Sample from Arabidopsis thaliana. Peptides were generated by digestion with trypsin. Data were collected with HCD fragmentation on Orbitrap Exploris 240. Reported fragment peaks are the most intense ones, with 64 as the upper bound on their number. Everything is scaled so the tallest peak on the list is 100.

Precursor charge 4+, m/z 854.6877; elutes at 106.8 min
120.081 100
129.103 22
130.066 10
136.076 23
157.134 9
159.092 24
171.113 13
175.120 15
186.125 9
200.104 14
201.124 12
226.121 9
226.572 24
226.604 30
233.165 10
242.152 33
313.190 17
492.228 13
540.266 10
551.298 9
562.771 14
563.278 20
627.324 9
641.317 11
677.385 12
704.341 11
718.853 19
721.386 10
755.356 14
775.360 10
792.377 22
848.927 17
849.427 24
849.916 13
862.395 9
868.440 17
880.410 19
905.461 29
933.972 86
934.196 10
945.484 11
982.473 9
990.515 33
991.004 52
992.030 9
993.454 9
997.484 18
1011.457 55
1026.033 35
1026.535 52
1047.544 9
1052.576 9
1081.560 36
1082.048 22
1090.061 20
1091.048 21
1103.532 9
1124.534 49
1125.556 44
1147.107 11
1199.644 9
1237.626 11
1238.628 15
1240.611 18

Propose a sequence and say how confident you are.
- FSSDKVDTMIIQAIGLLDDLDKELNTYAMR (confidence 0.99)

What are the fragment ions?
| m/z | ion |
|---|---|
| 120.081 | immonium F |
| 933.972 | y16^2+ |
| 1011.457 | b9 |
| 1026.535 | y18^2+ 13C |
| 1124.534 | b10 |
| 1081.560 | y19-NH3^2+ |
| 1026.033 | y18^2+ |
| 242.152 | internal IQ |
| 990.515 | y17^2+ |
| 905.461 | y15^2+ |
| 849.427 | y14^2+ 13C |
| 136.076 | immonium Y |
| 792.377 | y13^2+ |
| 1090.061 | y19^2+ |
| 880.410 | b8 |
| 1240.611 | y10 |
| 997.484 | y8 |
| 313.190 | internal IQA |
| 848.927 | y14^2+ |
| 868.440 | y7 |
| 175.120 | y1 |
| 1238.628 | b11 13C |
| 755.356 | y6 |
| 562.771 | b10^2+ |
| 200.104 | internal QA |
| 171.113 | internal IG |
| 1237.626 | b11 |
| 641.317 | y5 |
| 540.266 | y4 |
| 862.395 | b8-H2O |

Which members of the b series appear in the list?
b8, b9, b10 and b11.

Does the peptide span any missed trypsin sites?
The number of missed sites is 2: after K5 and K22.

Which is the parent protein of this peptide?
Probable nucleolar protein 5-1 (NOP5-1, O04658), residues 151 to 180; it is shared, with other genes numbering 4.

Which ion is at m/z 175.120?
The peak at m/z 175.120 comes from y1, that is, the last residue (R), charge 1+.